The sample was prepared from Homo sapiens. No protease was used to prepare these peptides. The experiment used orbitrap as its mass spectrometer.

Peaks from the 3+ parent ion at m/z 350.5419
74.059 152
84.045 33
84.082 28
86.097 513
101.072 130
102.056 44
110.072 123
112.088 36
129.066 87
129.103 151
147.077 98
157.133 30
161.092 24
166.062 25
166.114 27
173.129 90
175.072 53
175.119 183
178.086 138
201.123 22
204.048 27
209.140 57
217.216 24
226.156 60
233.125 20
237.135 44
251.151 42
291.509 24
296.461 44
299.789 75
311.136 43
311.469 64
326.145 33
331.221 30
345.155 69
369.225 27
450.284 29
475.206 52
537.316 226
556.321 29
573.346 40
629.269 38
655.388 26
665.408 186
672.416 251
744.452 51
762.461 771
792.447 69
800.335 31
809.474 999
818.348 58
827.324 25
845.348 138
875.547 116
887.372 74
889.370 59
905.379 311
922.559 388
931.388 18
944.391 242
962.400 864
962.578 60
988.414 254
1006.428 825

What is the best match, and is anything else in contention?
SSLPKSFKR (0.99)

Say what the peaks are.
immonium K-NH3 at 84.082; immonium L/I at 86.097; immonium R-NH3 at 112.088; a2 at 147.077; b2 at 175.072; y1 at 175.119; y3 at 450.284; y4 at 537.316; y5 at 665.408; y6-H2O at 744.452; y6 at 762.461; y7 at 875.547; y8 at 962.578

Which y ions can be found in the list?
y1, y3, y4, y5, y6, y7 and y8.

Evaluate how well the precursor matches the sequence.
The theoretical value, m/z 350.5416, yields a relative error of +0.9 ppm.

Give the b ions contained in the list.
b2.